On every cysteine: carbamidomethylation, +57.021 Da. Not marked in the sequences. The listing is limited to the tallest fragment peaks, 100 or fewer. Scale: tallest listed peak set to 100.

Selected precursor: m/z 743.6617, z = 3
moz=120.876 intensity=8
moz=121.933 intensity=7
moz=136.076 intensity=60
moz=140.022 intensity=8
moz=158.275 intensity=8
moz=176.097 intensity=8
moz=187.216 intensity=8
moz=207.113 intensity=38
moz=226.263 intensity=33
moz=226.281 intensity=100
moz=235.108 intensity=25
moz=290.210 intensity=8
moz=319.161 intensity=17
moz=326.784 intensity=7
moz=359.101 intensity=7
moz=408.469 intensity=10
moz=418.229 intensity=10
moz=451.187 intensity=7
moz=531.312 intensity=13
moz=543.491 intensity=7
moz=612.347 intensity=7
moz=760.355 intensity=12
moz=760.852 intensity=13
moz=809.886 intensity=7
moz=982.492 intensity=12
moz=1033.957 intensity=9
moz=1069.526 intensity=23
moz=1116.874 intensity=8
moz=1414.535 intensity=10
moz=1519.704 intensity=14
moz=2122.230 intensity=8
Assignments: 136.076 = imm(Y); 207.113 = a2; 235.108 = b2; 1069.526 = y10; 319.161 = y3; 1519.704 = y14; 760.852 = y14++ M+1; 531.312 = y5; 760.355 = y14++; 982.492 = y9; 418.229 = y4; 809.886 = y15++; 451.187 = b4
Putative peptide: YAESCVSYAESHDQALVGDK (90%)
Mods: only the fixed ones; Molecular formula: C94H141N25O36S; Theoretical neutral mass: 2227.9692 Da; Bonds covered: 9 of 19; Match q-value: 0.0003; Species: Chlamydomonas reinhardtii; Measured neutral mass: 2227.963 Da; Residues the ladder does not order: Y1-A2, E3-S4, S7-E10, H12-A15, G18-K20

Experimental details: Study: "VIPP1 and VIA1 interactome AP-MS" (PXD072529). Species in the dataset: Synechocystis sp. PCC 6803 and Chlamydomonas reinhardtii. Sample conditions: extract: co-immunoprecipitation eluate, in-gel trypsin digest. Peptides were generated by digestion with trypsin. Fragmentation = HCD.